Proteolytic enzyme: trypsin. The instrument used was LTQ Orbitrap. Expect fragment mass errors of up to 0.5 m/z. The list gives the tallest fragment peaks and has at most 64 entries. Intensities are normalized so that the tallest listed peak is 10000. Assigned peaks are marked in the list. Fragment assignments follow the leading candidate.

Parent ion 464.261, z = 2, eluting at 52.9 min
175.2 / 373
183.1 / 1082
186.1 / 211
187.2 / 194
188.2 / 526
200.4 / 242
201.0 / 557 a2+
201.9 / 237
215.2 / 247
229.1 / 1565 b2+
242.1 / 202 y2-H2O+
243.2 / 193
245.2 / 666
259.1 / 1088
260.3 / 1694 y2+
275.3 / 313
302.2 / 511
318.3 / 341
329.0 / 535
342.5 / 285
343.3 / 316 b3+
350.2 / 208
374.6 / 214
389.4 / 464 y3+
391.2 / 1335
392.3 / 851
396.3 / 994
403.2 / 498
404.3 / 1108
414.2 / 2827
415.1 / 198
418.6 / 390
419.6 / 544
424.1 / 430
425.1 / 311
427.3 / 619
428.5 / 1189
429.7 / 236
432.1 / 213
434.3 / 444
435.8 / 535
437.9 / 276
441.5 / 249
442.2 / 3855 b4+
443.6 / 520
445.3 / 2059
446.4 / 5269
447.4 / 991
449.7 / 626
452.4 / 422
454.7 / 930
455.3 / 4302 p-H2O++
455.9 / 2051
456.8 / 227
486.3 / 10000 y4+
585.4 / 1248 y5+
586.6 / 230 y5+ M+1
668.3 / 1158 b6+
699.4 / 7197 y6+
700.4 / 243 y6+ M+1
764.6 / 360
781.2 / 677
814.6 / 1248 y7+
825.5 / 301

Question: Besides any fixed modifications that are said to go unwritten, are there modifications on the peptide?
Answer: No, nothing to report.

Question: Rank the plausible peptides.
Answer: LDNVPEIK (firm)

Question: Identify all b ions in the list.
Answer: b2, b3, b4 and b6.

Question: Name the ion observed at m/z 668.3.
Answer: m/z 668.3 is b6+: the first 6 residues (LDNVPE), charge 1+.

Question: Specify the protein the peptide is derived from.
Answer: Vacuolar protein-sorting-associated protein 46 (DID2, P69771), residues 174 to 181.

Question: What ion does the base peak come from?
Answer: The ion y4+ gives the peak at m/z 486.3; it corresponds to the last 4 residues (PEIK), charge 1+.